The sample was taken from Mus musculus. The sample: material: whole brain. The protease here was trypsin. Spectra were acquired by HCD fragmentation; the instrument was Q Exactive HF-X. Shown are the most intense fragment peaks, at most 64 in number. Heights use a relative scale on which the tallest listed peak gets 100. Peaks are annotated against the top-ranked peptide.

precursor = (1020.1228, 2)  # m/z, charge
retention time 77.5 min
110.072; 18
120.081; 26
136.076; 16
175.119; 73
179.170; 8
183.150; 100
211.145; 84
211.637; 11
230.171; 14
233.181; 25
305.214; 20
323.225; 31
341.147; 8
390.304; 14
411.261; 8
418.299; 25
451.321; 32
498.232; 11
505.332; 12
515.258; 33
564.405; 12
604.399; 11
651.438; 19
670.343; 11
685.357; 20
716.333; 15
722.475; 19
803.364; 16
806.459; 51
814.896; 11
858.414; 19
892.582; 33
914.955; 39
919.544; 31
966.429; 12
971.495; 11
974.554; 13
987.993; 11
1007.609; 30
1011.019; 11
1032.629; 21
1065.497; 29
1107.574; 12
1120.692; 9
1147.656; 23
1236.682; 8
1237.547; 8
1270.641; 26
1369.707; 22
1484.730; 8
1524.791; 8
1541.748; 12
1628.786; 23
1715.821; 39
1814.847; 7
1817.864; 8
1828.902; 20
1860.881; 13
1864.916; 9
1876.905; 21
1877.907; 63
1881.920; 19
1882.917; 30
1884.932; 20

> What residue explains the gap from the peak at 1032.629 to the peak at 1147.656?
Gap: 115.027 | Match: asparagine (N) with deamidation | Residue mass: 115.027

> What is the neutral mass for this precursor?
Using (m/z − 1.00728) × 2, the mass is 2038.231 Da.

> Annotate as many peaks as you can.
mz,ion
806.459,b5
892.582,y6
451.321,y1
919.544,b6
1007.609,y7
418.299,b1
1147.656,b8
1032.629,b7
305.214,intact tag
651.438,y3
722.475,y4
390.304,a1
505.332,b2
564.405,y2
604.399,b3
1120.692,y8

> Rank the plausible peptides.
[TMTpro]-ISVSDLIN[Deamidated]GIASLK[TMTpro] - 99%

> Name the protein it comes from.
Leukocyte surface antigen CD47 (Cd47, Q61735), residues 86 to 99.

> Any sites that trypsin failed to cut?
There are none.

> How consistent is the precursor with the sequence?
Expected m/z 1020.1158; deviation +6.8 ppm.

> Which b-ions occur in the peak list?
b1, b2, b3, b5, b6, b7 and b8.